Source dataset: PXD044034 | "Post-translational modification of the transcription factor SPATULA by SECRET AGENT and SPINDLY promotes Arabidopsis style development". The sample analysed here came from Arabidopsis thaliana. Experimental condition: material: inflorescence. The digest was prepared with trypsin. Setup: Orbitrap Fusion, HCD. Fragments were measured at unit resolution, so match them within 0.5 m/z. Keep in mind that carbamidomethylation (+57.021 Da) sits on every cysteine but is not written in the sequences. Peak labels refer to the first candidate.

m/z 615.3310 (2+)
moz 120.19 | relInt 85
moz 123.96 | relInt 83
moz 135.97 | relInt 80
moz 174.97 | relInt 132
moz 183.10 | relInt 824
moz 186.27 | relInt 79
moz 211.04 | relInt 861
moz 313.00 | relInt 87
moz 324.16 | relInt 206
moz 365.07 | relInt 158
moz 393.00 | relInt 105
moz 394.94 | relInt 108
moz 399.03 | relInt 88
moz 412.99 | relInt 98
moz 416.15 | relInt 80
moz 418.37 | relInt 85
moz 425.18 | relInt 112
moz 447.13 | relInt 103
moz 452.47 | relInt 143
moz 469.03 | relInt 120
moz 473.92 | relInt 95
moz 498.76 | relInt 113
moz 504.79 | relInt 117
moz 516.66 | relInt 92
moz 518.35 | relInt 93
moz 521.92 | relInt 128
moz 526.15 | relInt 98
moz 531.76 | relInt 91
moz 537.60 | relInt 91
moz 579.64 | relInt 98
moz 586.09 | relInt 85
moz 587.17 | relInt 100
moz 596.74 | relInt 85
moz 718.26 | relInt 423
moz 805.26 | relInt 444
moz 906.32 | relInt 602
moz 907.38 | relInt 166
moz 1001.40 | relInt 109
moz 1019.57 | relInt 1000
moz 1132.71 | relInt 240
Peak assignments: 174.97 -> y1+ +R, 393.00 -> y3+ +MS, 718.26 -> y6+ +PVE, 805.26 -> y7+ +S, 906.32 -> y8+ +T, 1019.57 -> y9+ +L, 211.04 -> b2+ +PL, 324.16 -> b3+ +L, 425.18 -> b4+ +T, 1001.40 -> y9-H2O+, 183.10 -> a2+, 907.38 -> y8+ isotope
Suggested sequence: PLLTSPVEMSR, 99%
Elemental formula: C53H92N14O17S
Explained intensity: 63%
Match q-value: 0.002
Stretches of unproven order: P1-L2, P6-E8, M9-S10